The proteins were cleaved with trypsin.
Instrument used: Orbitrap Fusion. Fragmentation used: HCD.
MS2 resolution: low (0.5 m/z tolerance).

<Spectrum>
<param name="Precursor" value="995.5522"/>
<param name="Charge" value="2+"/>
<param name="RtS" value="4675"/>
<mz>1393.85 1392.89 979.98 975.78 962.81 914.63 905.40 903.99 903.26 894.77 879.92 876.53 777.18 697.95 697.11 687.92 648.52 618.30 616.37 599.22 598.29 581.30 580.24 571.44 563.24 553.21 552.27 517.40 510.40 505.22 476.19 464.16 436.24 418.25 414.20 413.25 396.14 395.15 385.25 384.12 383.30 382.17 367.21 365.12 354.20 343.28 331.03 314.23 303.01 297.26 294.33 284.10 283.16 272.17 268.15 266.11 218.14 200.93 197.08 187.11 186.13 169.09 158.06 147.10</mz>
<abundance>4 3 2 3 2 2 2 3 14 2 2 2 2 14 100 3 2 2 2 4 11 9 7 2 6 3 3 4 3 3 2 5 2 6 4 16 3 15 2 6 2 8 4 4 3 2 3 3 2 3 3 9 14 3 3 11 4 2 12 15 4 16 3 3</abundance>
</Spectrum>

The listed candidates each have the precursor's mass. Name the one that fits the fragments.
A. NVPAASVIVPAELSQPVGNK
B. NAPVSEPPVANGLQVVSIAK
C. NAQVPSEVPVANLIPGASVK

B, NAPVSEPPVANGLQVVSIAK. Matching b and y ions: 2 for A, 16 for B and 8 for C.

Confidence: 99%
Peak assignments: {"147.10": "y1", "218.14": "y2", "418.25": "y4", "517.40": "y5", "616.37": "y6", "914.63": "y9", "1392.89": "y14", "697.11": "y14^2", "903.26": "y18^2", "186.13": "b2", "283.16": "b3", "382.17": "b4", "598.29": "b6", "314.23": "y3-17", "169.09": "b2-17", "266.11": "b3-17", "365.12": "b4-17", "580.24": "b6-18", "581.30": "b6-17", "158.06": "a2", "354.20": "a4", "383.30": "b4 isotope", "599.22": "b6 isotope"}